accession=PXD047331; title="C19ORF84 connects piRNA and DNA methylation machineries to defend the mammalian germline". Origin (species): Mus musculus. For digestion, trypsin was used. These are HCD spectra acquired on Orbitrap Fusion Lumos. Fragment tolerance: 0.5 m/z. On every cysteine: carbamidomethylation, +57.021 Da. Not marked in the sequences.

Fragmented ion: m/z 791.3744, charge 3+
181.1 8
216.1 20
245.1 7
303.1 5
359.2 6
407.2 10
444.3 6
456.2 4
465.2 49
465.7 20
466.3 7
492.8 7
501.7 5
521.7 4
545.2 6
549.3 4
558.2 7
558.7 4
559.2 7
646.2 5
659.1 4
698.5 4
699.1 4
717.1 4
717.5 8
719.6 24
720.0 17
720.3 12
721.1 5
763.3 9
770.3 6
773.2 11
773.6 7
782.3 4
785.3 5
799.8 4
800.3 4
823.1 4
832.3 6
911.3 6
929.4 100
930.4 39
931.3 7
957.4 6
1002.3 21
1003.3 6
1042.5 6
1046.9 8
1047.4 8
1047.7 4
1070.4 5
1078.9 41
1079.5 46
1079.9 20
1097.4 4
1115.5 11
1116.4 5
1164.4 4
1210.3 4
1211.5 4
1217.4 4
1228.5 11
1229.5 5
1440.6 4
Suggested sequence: SQPM(+15.99)AQDSGPSDLLPN(+0.98)GDLEKR
Match probability: 0.95
Modified residues: oxidation on M4 and deamidation on N16
Chemical formula: C97H158N28O39S
Cleavages seen: 10 of 21
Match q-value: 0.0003
Taxon: Mus musculus
Measured neutral mass: 2371.101 Da
Residues the ladder does not order: S1-Q2, P3-Q6, S8-D12, G17-D18, L19-E20, K21-R22
Ion assignments: 929.4 is y8; 465.2 is y8^2; 1079.5 is y20^2; 930.4 is y8 M+1; 216.1 is b2; 720.0 is y20^3; 717.5 is y6; 832.3 is y7; 1042.5 is y9; 545.2 is y4; 359.2 is y6^2; 303.1 is y2; 799.8 is y15^2; 659.1 is b6; 1217.4 is b12